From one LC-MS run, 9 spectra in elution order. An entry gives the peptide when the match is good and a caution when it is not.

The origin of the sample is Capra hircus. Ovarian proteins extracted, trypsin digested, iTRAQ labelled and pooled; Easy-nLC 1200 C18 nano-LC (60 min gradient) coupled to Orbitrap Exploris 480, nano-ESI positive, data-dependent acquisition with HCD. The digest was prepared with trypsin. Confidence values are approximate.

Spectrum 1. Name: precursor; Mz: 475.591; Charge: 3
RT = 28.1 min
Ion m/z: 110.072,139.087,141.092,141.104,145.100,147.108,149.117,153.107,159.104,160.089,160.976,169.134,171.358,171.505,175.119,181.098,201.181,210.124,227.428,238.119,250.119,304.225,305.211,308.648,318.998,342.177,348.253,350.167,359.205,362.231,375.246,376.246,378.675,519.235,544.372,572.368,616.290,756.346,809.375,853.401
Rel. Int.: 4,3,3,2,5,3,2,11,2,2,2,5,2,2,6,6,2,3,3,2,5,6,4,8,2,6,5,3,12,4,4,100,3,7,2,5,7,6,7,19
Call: (itraq8)-APVPGT(-h2o)PC(cam)PSR, probability 0.90
Assigned peaks:
- 376.246: b1
- 853.401: y8
- 359.205: y3
- 308.648: y5^2
- 616.290: y5
- 519.235: y4
- 342.177: y3-NH3
- 181.098: internal T(-h2o)P
- 756.346: y7
- 175.119: y1
- 348.253: a1
- 572.368: b3
- 305.211: tag ion
- 350.167: y6^2
- 378.675: y7^2
- 544.372: a3
- 238.119: internal PGT(-h2o)

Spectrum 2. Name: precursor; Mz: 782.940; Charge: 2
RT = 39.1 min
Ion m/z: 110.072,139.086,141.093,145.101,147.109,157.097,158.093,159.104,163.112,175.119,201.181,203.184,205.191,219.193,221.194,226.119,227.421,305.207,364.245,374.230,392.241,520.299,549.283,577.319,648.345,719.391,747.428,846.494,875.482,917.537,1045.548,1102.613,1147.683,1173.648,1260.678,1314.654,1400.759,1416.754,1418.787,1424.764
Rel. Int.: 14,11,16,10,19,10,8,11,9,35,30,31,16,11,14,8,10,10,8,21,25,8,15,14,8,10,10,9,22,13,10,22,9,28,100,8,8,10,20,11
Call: (itraq8)-SAGGIGVAVSC(pam)IR, probability 0.70
Assigned peaks:
- 175.119: y1
- 1173.648: y12
- 392.241: b1
- 1102.613: y11
- 875.482: y8
- 549.283: y4
- 577.319: b4
- 917.537: b8
- 747.428: b6
- 719.391: y6
- 846.494: b7
- 648.345: y5
- 158.093: y1-NH3
- 364.245: a1
- 520.299: b3

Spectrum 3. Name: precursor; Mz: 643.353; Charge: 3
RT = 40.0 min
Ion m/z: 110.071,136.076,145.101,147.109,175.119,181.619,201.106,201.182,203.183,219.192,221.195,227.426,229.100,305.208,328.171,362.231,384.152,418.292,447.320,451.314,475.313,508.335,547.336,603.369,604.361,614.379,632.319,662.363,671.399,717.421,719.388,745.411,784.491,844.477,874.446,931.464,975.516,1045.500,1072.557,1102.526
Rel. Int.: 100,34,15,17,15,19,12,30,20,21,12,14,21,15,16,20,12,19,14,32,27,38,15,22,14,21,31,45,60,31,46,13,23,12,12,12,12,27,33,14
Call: (itraq8)-GLQNHPMVLPIC(cam)SR picked at isotope +2, probability 0.99
Assigned peaks:
- 110.071: imm. H
- 1072.557: y9
- 717.421: b4
- 632.319: y5
- 475.313: b2
- 603.369: b3
- 362.231: b1
- 328.171: internal PMV
- 175.119: y1
- 447.320: a2
- 745.411: y6
- 975.516: y8
- 844.477: y7

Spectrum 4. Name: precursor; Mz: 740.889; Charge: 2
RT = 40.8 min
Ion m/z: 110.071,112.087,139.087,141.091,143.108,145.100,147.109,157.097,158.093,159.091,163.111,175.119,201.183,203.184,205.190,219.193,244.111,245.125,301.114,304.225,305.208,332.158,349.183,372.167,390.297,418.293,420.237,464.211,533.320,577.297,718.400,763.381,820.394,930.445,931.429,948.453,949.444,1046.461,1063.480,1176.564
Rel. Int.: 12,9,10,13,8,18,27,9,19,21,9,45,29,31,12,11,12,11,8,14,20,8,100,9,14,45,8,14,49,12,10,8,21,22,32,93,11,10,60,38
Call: (itraq8)-IN(deam)QGWLDSSR, probability 0.99
Assigned peaks:
- 349.183: y3
- 948.453: y8
- 1063.480: y9
- 533.320: b2
- 175.119: y1
- 418.293: b1
- 931.429: y8-NH3
- 930.445: y8-H2O
- 159.091: imm. W
- 820.394: y7
- 158.093: y1-NH3
- 464.211: y4
- 390.297: a1
- 577.297: y5
- 245.125: y2-NH3
- 1046.461: y9-NH3
- 718.400: b4
- 372.167: internal QGW
- 112.087: imm. R-NH3
- 332.158: y3-NH3
- 301.114: internal N(deam)QG
- 763.381: y6

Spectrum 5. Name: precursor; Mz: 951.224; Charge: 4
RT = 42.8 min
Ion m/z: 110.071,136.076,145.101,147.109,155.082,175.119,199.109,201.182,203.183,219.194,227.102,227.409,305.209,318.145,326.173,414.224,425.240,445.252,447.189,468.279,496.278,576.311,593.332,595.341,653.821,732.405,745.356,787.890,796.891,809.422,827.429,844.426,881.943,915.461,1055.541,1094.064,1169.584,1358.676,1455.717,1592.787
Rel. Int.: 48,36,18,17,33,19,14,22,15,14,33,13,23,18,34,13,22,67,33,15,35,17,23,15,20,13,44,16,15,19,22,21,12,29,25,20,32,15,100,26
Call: K(itraq8)C(cam)FSIDNPGYEPEVVAVHPGGETVAVGGADGNVR, probability 0.75; or (itraq8)-KC(cam)FSIDNPGYEPEVVAVHPGGETVAVGGADGNVR, probability 0.15
The doubt is over which residue is modified.
Assigned peaks, taking the likeliest candidate:
- 1455.717: y16
- 445.252: y4
- 110.071: imm. H
- 745.356: y8
- 136.076: imm. Y
- 496.278: internal PEVVA
- 326.173: internal PEV
- 227.102: internal EP
- 447.189: internal PGYE
- 155.082: internal PG
- 1169.584: b7
- 915.461: y10
- 1592.787: y17
- 1055.541: b6
- 593.332: b2
- 425.240: internal PEVV
- 827.429: b4
- 844.426: y9
- 653.821: b9-NH3^2
- 1094.064: y23^2
- 175.119: y1
- 809.422: b4-H2O
- 318.145: internal PGY
- 576.311: b2-NH3
- 787.890: y17-H2O^2
- 1358.676: y15
- 595.341: internal PEVVAV
- 796.891: y17^2
- 199.109: internal EP-CO
- 414.224: b4^2
- 881.943: y19^2

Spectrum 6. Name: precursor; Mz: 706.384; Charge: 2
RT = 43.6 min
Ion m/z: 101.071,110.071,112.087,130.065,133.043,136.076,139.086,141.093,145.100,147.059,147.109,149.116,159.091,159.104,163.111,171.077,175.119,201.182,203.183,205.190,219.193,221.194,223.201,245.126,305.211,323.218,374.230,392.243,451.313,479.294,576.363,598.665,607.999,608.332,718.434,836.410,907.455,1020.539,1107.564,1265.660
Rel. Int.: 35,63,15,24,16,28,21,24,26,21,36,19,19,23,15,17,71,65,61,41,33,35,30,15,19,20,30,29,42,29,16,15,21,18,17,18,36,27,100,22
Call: (itraq8)-SIAC(pam)WTLSR, probability 0.60
Assigned peaks:
- 175.119: y1
- 907.455: y7
- 392.243: b1
- 1020.539: y8
- 159.091: imm. W
- 305.211: tag ion
- 836.410: y6
- 576.363: b3
- 112.087: imm. R-NH3
- 245.126: y2-NH3

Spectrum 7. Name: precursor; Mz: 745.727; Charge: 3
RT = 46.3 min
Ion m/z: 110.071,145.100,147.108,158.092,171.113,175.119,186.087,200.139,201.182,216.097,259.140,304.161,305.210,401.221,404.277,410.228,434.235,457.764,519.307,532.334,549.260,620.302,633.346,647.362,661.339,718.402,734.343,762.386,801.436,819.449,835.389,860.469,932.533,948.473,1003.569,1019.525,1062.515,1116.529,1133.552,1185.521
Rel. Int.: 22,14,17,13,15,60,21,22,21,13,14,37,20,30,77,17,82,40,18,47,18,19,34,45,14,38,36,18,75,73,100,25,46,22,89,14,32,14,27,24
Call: (itraq8)-VQN(deam)ATLAVANITNADSATR, probability 0.99
Assigned peaks:
- 835.389: y8
- 1003.569: b7
- 434.235: y4
- 404.277: b1
- 801.436: b5-H2O
- 819.449: b5
- 175.119: y1
- 532.334: b2
- 932.533: b6
- 647.362: b3
- 718.402: b4
- 734.343: y7
- 1062.515: y10
- 1133.552: y11
- 948.473: y9
- 186.087: internal AN
- 305.210: tag ion
- 620.302: y6
- 549.260: y5
- 171.113: internal AV
- 259.140: y2-NH3
- 1116.529: y11-NH3
- 158.092: y1-NH3
- 216.097: internal TN

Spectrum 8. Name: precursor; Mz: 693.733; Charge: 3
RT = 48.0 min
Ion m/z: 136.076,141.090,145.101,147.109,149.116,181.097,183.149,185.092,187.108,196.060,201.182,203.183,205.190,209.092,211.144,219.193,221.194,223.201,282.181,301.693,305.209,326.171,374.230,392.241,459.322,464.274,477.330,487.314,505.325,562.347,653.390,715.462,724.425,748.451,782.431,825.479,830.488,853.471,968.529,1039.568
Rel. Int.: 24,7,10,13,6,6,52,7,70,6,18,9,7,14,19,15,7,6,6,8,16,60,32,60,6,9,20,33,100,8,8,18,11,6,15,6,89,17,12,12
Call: (itraq8)-SIPLDPIAGYK(itraq8)EPA, probability 0.99
Assigned peaks:
- 505.325: b2
- 830.488: b5
- 187.108: y2
- 392.241: b1
- 326.171: internal PLD
- 183.149: internal IP-CO
- 487.314: b2-H2O
- 136.076: imm. Y
- 477.330: a2
- 211.144: internal IP
- 715.462: b4
- 305.209: tag ion
- 782.431: internal GYK(itraq8)E
- 1039.568: y7
- 968.529: y6
- 724.425: internal AGYK(itraq8)
- 653.390: internal GYK(itraq8)
- 562.347: internal K(itraq8)E
- 748.451: y4
- 282.181: internal PIA

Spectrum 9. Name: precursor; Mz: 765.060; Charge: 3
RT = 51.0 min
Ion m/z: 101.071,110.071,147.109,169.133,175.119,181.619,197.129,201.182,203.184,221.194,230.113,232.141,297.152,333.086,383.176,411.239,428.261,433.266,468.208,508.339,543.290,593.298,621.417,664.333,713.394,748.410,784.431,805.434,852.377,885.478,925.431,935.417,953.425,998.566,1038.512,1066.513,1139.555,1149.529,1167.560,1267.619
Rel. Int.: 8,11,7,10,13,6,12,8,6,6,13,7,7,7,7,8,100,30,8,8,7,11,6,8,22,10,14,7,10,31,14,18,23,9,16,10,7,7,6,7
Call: (itraq8)-AC(cam)GD(cam)STLTQITAGLDPVGR, probability 0.50
Assigned peaks:
- 428.261: y4
- 885.478: y9
- 953.425: b6
- 713.394: y7
- 935.417: b6-H2O
- 1038.512: a7
- 925.431: a6
- 784.431: y8
- 175.119: y1
- 230.113: internal TQ
- 197.129: internal PV
- 593.298: b3
- 1066.513: b7
- 852.377: b5
- 169.133: internal PV-CO
- 998.566: y10
- 101.071: imm. Q
- 411.239: y4-NH3
- 543.290: y5
- 232.141: y2
- 1167.560: b8